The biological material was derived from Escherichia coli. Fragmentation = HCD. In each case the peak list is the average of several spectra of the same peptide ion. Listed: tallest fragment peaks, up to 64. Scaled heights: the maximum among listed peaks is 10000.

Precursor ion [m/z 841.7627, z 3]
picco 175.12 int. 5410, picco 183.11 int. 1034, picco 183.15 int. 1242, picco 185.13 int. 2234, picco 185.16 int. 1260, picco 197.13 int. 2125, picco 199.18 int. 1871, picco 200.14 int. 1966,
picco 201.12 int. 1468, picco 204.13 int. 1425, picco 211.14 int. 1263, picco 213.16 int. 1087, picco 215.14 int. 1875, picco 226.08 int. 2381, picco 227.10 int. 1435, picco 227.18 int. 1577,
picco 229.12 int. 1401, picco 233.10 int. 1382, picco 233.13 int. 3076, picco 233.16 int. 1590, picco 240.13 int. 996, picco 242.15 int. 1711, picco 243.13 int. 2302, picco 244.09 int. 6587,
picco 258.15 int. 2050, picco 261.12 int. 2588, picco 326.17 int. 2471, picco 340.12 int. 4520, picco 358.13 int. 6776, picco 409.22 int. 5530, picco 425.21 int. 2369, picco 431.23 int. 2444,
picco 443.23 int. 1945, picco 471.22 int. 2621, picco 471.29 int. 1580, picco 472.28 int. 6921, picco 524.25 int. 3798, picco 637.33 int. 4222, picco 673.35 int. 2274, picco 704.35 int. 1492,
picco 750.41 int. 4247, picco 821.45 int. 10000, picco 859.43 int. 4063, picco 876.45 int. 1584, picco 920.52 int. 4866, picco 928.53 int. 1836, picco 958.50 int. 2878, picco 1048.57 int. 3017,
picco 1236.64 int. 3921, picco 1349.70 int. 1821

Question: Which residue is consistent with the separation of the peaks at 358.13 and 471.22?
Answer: That is a gap of 113.09, so it matches leucine or isoleucine (L/I) (residue mass 113.08).

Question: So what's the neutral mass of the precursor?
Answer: The value is 2522.266 Da, the product of (m/z − 1.00728) and 3.

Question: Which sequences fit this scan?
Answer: ENNIPYLGIC(cam)LGMQVALIDYAR
Confidence: 0.99

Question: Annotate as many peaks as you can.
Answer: 175.12 -> y1+, 183.15 -> int(IP-CO), 185.13 -> int(AL), 199.18 -> int(LI-CO), 201.12 -> int(ID-CO), 211.14 -> int(IP), 226.08 -> b2-H2O+, 227.18 -> int(LI), 229.12 -> int(ID), 233.13 -> int(PY-CO), 244.09 -> b2+, 261.12 -> int(PY), 340.12 -> b3-H2O+, 358.13 -> b3+, 409.22 -> y3+, 431.23 -> int(PYLG), 443.23 -> a4+, 471.22 -> b4+, 524.25 -> y4+, 637.33 -> y5+, 704.35 -> int(PYLGIC(cam)), 750.41 -> y6+, 821.45 -> y7+, 920.52 -> y8+, 1048.57 -> y9+, 1236.64 -> y11+